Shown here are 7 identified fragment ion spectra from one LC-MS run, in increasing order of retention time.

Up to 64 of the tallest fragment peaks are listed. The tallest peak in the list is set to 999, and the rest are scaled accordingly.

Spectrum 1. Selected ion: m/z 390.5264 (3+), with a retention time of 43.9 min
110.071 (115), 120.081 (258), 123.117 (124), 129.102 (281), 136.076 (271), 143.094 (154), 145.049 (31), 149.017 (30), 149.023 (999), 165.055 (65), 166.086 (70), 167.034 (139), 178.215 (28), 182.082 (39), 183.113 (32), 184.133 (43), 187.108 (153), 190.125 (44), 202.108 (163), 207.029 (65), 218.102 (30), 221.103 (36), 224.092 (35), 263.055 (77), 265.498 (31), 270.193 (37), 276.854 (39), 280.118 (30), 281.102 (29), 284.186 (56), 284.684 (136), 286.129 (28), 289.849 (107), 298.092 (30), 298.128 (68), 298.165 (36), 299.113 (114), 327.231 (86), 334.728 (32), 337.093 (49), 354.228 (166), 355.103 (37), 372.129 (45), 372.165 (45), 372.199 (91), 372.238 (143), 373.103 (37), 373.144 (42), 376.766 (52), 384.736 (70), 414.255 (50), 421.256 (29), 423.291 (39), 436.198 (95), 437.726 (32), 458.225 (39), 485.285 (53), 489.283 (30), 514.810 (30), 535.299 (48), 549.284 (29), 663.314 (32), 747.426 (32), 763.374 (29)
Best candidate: DVKDYLRNM[+15.9949], probable
Precursor mass error: +2.3 ppm; Organism: Homo sapiens
Fragment annotation:
436.198 y(3)+
549.284 y(4)+
458.225 b(4)+
372.199 y(3)-CH4SO+
485.285 y(4)-CH4SO+
763.374 y(6)-CH4SO+
221.103 b(4)-NH3++
187.108 a(2)+
136.076 imm Y

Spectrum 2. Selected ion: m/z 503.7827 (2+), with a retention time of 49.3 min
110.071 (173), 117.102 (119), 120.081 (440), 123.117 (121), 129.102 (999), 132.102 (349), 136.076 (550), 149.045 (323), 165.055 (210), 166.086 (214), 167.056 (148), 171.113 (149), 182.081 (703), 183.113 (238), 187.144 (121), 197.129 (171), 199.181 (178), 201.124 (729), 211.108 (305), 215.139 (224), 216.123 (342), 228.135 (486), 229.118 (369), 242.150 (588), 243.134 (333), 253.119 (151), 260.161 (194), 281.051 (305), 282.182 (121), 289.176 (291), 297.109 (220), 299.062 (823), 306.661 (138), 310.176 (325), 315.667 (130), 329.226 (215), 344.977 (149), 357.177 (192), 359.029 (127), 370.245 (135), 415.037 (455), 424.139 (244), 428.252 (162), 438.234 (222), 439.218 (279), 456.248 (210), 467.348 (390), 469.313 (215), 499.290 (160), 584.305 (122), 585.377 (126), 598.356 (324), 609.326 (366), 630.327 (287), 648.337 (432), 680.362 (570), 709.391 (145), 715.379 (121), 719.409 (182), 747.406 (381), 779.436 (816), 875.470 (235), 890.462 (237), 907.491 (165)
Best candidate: VQKILQDY, secure
Precursor mass error: +1.3 ppm; Organism: Homo sapiens
Fragment annotation:
182.081 y(1)+
297.109 y(2)+
779.436 y(6)+
907.491 y(7)+
228.135 b(2)+
469.313 b(4)+
890.462 y(7)-NH3+
211.108 b(2)-NH3+
136.076 imm Y

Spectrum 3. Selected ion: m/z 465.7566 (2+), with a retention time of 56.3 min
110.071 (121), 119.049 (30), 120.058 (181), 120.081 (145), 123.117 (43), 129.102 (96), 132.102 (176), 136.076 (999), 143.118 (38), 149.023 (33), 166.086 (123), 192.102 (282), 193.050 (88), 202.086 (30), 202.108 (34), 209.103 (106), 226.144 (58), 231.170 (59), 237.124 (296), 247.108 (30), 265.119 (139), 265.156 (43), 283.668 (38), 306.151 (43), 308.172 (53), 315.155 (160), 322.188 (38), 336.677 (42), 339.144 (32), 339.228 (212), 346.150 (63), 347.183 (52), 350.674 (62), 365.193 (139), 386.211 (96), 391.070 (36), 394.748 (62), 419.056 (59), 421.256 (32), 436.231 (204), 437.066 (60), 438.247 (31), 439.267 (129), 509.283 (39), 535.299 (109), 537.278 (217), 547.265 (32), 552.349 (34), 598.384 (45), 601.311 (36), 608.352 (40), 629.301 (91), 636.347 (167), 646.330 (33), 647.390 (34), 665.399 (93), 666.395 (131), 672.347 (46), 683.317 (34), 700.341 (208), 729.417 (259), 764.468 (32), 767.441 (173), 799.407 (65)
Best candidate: YTNLHAVL, secure
Precursor mass error: +1.7 ppm; Organism: Homo sapiens
Fragment annotation:
132.102 y(1)+
231.170 y(2)+
439.267 y(4)+
552.349 y(5)+
666.395 y(6)+
767.441 y(7)+
265.119 b(2)+
629.301 b(5)+
315.155 b(5)++
700.341 b(6)+
350.674 b(6)++
799.407 b(7)+
421.256 y(4)-H2O+
247.108 b(2)-H2O+
306.151 b(5)-H2O++
683.317 b(6)-NH3+
237.124 a(2)+
601.311 a(5)+
672.347 a(6)+
209.103 HA internal
308.172 HAV internal
322.188 LHA internal
365.193 NLH internal
436.231 NLHA internal
110.071 imm H
136.076 imm Y

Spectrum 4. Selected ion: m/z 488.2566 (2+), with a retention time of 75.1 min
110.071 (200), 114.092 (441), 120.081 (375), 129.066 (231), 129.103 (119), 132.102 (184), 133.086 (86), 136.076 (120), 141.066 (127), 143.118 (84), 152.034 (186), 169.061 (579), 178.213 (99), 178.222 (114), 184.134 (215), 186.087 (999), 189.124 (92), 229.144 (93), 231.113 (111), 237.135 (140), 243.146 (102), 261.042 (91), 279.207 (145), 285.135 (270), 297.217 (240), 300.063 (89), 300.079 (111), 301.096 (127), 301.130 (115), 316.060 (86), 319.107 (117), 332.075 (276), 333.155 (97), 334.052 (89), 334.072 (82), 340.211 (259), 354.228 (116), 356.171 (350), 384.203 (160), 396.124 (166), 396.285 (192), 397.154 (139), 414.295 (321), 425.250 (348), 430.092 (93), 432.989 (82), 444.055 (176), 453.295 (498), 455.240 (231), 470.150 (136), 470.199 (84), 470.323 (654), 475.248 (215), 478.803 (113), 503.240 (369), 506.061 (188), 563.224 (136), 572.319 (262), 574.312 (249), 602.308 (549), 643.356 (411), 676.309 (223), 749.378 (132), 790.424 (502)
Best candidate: GQFAFHVGL, secure
Precursor mass error: +1.3 ppm
Fragment annotation:
132.102 y(1)+
189.124 y(2)+
425.250 y(4)+
572.319 y(5)+
643.356 y(6)+
790.424 y(7)+
186.087 b(2)+
333.155 b(3)+
114.092 y(1)-H2O+
169.061 b(2)-NH3+
356.171 AFH internal
384.203 FHV internal
455.240 AFHV internal
503.240 FAFH internal
110.071 imm H
120.081 imm F

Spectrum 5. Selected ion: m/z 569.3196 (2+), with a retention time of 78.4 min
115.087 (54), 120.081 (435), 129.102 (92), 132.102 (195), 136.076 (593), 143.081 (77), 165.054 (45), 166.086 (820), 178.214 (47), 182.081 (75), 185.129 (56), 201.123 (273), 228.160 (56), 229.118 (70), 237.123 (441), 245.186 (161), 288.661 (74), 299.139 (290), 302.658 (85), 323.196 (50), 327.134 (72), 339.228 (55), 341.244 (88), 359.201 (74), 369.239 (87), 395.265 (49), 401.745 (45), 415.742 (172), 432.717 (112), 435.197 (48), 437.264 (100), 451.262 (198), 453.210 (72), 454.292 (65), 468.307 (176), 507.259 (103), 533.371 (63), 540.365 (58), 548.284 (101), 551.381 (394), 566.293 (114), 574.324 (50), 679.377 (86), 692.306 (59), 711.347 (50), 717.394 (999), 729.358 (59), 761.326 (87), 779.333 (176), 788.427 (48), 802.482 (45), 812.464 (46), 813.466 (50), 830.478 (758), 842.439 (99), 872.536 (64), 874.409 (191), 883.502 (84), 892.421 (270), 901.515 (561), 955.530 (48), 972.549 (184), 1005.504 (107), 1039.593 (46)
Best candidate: KQYSPLLAAF, secure
Precursor mass error: +1.5 ppm; Organism: Homo sapiens
Fragment annotation:
166.086 y(1)+
237.123 y(2)+
507.259 b(4)+
302.658 b(5)++
717.394 b(6)+
359.201 b(6)++
830.478 b(7)+
415.742 b(7)++
901.515 b(8)+
451.262 b(8)++
972.549 b(9)+
812.464 b(7)-H2O+
883.502 b(8)-H2O+
955.530 b(9)-NH3+
802.482 a(7)+
115.087 AA-CO internal
143.081 AA internal
185.129 LA internal
395.265 PLLA internal
120.081 imm F
136.076 imm Y

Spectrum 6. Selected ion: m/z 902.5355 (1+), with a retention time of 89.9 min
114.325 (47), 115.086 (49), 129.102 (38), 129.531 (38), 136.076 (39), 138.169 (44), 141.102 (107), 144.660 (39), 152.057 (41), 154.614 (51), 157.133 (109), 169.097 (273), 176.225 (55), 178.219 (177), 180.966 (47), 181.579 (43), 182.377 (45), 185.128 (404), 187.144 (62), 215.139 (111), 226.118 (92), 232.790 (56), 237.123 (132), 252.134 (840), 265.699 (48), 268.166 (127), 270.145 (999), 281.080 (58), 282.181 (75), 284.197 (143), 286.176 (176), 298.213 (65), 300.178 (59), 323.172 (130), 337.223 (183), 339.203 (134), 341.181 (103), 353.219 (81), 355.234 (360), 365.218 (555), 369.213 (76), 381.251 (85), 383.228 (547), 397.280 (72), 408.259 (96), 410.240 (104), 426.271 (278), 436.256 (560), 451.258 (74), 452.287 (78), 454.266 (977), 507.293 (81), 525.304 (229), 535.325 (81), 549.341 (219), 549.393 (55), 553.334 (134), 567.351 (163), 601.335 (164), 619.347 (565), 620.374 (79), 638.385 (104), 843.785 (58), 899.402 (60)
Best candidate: ALVPATLAF, secure
Precursor mass error: +1.0 ppm; Organism: Homo sapiens
Fragment annotation:
237.123 y(2)+
451.258 y(4)+
619.347 y(6)+
185.128 b(2)+
284.197 b(3)+
381.251 b(4)+
452.287 b(5)+
553.334 b(6)+
601.335 y(6)-H2O+
535.325 b(6)-H2O+
157.133 a(2)+

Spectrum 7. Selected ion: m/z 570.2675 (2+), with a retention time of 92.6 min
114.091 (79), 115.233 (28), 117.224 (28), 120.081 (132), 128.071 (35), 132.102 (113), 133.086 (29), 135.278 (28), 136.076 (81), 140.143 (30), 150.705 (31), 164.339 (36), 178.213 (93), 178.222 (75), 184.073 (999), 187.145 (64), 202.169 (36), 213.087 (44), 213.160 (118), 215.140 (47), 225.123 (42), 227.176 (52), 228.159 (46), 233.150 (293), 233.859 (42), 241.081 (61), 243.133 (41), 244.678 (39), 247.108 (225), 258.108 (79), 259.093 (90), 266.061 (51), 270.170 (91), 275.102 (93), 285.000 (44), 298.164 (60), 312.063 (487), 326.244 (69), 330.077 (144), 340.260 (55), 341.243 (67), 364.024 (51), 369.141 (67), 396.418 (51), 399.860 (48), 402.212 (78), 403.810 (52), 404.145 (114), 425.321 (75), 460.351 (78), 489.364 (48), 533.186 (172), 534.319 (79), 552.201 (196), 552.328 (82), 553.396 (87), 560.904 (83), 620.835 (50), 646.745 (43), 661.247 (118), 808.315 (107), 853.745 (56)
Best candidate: [-17.0265]-QYEEQFVTL, secure
Precursor mass error: +1.9 ppm; Organism: Homo sapiens
Fragment annotation:
132.102 y(1)+
233.150 y(2)+
275.102 b(2)+
404.145 b(3)+
533.186 b(4)+
661.247 b(5)+
808.315 b(6)+
114.091 y(1)-H2O+
215.140 y(2)-H2O+
247.108 a(2)+
120.081 imm F
136.076 imm Y

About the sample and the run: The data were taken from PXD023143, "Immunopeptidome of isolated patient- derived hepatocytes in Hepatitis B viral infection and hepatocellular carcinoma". Species: Homo sapiens. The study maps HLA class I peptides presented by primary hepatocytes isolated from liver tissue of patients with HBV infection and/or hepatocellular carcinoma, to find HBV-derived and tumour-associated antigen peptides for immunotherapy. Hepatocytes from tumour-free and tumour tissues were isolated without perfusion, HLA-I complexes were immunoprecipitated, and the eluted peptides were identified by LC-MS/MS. Conditions of this sample: extract: HLA-I bound peptides (immunoprecipitation). Digestion: none; peptides measured without protease treatment. For these measurements the instrument was Orbitrap Fusion Lumos and fragmentation was done by HCD.